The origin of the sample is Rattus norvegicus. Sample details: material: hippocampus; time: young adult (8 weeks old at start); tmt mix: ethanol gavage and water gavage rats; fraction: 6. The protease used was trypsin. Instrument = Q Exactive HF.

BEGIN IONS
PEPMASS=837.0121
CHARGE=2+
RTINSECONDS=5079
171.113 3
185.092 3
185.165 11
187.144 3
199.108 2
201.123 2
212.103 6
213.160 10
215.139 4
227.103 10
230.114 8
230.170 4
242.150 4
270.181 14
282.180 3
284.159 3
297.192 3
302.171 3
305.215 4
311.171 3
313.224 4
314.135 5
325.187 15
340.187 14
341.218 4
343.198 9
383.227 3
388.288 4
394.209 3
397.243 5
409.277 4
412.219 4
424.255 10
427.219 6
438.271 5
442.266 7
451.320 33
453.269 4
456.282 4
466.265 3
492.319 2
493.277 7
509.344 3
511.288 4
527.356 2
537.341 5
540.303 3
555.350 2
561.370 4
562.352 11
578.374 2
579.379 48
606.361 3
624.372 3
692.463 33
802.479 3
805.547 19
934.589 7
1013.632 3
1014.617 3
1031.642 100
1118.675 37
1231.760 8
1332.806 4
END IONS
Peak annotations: 451.320 (y1 +K[TMTpro]) | 579.379 (y2 +Q) | 692.463 (y3 +I) | 805.547 (y4 +L) | 934.589 (y5 +E) | 1031.642 (y6 +P) | 1118.675 (y7 +S) | 1231.760 (y8 +L) | 1332.806 (y9 +T) | 213.160 (b2 +VL) | 270.181 (b3 +G) | 341.218 (b4 +A) | 442.266 (b5 +T) | 555.350 (b6 +L) | 561.370 (y2-18) | 562.352 (y2-17) | 1013.632 (y6-18) | 1014.617 (y6-17) | 424.255 (b5-18) | 537.341 (b6-18) | 624.372 (b7-18) | 185.165 (a2) | 313.224 (a4) | 527.356 (a6) | 171.113 (LG internal) | 185.092 (SP internal) | 187.144 (TL-28 internal) | 199.108 (PE-28 internal) | 201.123 (LS internal) | 212.103 (GAT-18 internal) | 215.139 (TL internal) | 227.103 (PE internal) | 230.114 (GAT internal) | 242.150 (IQ internal) | 284.159 (TLS-18 internal) | 302.171 (TLS internal) | 314.135 (SPE internal) | 340.187 (PEL internal) | 343.198 (LGAT internal) | 427.219 (LSPE internal) | 453.269 (PELI internal) | 305.215 (whole tag)
Match: VLGATLSPELIQK[TMTpro], 0.99
Modifications: a TMTpro tag on K13
Precursor mass error: +0.1 ppm
Bond coverage: 11 of 12
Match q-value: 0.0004
Species: Rattus norvegicus
Precursor neutral mass: 1672.010 Da